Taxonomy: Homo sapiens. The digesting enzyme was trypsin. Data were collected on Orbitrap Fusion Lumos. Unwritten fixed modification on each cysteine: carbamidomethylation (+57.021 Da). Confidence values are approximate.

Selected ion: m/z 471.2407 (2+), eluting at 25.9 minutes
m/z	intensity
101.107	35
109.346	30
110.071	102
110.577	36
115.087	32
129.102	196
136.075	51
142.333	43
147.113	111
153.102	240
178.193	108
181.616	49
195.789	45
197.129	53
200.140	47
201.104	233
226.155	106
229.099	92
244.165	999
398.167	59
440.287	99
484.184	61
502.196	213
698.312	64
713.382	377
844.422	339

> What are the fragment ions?
147.113: y1; 244.165: y2; 440.287: y4; 713.382: y7; 844.422: y8; 229.099: b2; 502.196: b5; 698.312: b7; 129.102: y1-H2O; 226.155: y2-H2O; 484.184: b5-H2O; 201.104: a2; 197.129: PV internal; 101.107: immonium K

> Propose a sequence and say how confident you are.
PMGSEPVPK, probability 99%

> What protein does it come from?
Electrogenic aspartate/glutamate antiporter SLC25A13, mitochondrial (SLC25A13, Q9UJS0), residues 616 to 624.

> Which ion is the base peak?
The peak at m/z 244.165 is assigned to y2, which represents the last 2 residues (PK), charge 1+.

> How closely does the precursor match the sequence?
theoretical_mz=471.2417; error=-2.1 ppm.